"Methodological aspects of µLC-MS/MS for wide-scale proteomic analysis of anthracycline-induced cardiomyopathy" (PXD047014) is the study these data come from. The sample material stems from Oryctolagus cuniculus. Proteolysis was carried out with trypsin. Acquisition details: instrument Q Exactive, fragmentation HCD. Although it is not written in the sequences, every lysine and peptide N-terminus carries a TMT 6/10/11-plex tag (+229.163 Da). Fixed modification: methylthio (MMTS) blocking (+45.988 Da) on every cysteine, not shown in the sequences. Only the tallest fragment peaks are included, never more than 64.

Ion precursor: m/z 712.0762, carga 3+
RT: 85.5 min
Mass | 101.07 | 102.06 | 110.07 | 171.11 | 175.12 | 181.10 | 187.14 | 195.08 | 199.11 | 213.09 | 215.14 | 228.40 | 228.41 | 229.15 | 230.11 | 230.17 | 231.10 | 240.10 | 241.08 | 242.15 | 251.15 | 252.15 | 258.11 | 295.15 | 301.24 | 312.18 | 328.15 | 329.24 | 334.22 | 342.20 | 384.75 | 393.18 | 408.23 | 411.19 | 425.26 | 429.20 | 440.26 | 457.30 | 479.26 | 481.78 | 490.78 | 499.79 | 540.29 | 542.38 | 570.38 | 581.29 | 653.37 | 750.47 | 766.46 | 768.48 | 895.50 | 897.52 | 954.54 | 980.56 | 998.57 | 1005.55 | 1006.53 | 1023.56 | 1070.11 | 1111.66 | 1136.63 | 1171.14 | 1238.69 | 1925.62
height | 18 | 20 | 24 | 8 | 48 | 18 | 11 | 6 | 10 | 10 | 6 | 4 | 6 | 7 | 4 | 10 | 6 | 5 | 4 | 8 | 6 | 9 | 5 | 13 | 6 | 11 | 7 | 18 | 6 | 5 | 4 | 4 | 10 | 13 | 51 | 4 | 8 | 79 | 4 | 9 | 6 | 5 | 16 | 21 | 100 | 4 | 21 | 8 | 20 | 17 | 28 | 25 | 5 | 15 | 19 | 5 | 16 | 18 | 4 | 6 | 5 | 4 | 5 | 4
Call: VQLPTETLQELLDLHR, probability 99%
Mods: only the fixed ones | Formula: C92[13C]4H161N24[15N]O29 | Mass error: +3.3 ppm | Share of listed intensity explained: 85% | Backbone bonds with an ion: 14 of 15 | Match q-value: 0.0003 | Source protein: Guanylate binding protein 1 (GBP1, G1TDB6) | Location: 341-356 | Precursor neutral mass: 2133.207 Da
Annotated peaks:
  101.07 Q immonium
  102.06 E immonium
  110.07 H immonium
  171.11 int. PT-CO
  175.12 y1
  181.10 int. PT-H2O
  187.14 int. TL-CO
  199.11 int. PT
  213.09 int. TE-H2O
  215.14 int. TL
  230.11 int. QE-CO
  230.17 intact tag
  231.10 int. TE
  240.10 int. QE-H2O
  242.15 int. QL
  251.15 int. LH
  258.11 int. QE
  295.15 y2-NH3
  301.24 a1
  312.18 y2
  328.15 int. PTE
  329.24 b1
  342.20 int. LLD
  408.23 y3-NH3
  425.26 y3
  429.20 int. PTET
  457.30 b2
  479.26 int. LDLH
  540.29 y4
  542.38 a3
  570.38 b3
  653.37 y5
  750.47 b5-H2O
  766.46 y6
  768.48 b5
  895.50 y7
  897.52 b6
  998.57 b7
  1005.55 y8-H2O
  1006.53 y8-NH3
  1023.56 y8
  1111.66 b8
  1136.63 y9